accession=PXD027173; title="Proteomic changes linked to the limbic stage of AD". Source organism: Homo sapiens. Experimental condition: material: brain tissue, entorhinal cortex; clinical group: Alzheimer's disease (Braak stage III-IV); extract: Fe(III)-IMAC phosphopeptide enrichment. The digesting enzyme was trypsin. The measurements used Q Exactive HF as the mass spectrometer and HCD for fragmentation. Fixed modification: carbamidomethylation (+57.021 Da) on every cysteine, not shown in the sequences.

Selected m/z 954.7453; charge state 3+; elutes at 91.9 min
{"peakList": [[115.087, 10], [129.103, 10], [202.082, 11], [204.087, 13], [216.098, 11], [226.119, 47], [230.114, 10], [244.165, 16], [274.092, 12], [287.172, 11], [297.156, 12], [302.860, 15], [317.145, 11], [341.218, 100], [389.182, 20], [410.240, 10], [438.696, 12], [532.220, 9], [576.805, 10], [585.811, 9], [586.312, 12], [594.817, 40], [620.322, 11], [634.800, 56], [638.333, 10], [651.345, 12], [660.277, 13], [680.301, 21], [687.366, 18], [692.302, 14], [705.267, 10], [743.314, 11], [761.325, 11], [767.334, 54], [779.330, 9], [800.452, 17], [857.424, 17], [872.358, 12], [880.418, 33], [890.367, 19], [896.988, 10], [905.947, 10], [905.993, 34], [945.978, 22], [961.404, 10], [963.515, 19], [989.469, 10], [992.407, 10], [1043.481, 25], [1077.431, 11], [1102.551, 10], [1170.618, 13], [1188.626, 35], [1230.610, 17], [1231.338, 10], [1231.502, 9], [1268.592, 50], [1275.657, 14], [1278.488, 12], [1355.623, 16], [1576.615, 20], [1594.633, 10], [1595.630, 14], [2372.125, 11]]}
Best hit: GGSLGCQTEADSDTQSPQYLSATS[Phospho]PPK - 0.95
PTMs: phosphorylation on S24
Molecular formula: C114H181N32O50PS
Matched intensity: 59%
Backbone bonds with an ion: 15 of 26
Protein match: Protein piccolo (PCLO, Q9Y6V0)
Location: 3562-3588
Neutral mass: 2861.214 Da
Residues the ladder does not order: G1-S3, L4-C6, D11-D13, T14-Q15, P17-Q18, A22-S24, P26-K27
Fragment annotation: y1-H2O = 129.103; b3 = 202.082; int. QS = 216.098; int. PQ = 226.119; int. QT = 230.114; y2 = 244.165; b4-H2O = 297.156; int. TQS = 317.145; y3 = 341.218; int. PQY = 389.182; y4-H3PO4 = 410.240; b6 = 532.220; y11-H3PO4²⁺ = 585.811; y11-H3PO4²⁺ M+1 = 586.312; y11²⁺ = 634.800; b7 = 660.277; y6 = 680.301; b8-H2O = 743.314; b8 = 761.325; y7 = 767.334; b9-H2O = 872.358; y8 = 880.418; b9 = 890.367; b10 = 961.404; y9 = 1043.481; y11-H3PO4 = 1170.618; y11 = 1268.592; b13 = 1278.488; y12 = 1355.623; b16-H2O = 1576.615; b16 = 1594.633; b16 M+1 = 1595.630